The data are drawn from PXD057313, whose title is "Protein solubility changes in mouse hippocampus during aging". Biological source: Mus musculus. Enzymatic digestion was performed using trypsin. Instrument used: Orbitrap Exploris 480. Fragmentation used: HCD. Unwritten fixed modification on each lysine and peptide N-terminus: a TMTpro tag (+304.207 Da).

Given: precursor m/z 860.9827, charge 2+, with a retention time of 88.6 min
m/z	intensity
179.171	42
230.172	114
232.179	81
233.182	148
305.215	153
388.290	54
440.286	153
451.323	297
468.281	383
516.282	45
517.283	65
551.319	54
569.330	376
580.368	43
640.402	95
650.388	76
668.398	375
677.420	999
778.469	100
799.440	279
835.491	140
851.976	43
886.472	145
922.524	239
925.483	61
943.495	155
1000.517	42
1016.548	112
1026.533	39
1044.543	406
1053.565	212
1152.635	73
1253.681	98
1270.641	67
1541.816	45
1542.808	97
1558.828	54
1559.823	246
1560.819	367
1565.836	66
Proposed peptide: YTVMSGTPEK (high, 99%)
Mods: only the fixed ones
Elemental formula: C64[13C]14H127N13[15N]4O23S
Cleavages seen: 9 of 9
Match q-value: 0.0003
Observed mass: 1719.951 Da
Order taken from the database: none
Assigned peaks:
ion	m/z
cleaved tag	305.22
a1	440.29
y1	451.32
b1	468.28
b2-H2O	551.32
b2	569.33
y2	580.37
a3	640.40
b3-H2O	650.39
b3	668.40
y3	677.42
y4	778.47
b4	799.44
y5	835.49
parent-H2O 2+	851.98
b5	886.47
y6	922.52
b6-H2O	925.48
b6	943.50
a7	1016.55
b7-H2O	1026.53
b7	1044.54
y7	1053.57
y8	1152.64
y9	1253.68
b9	1270.64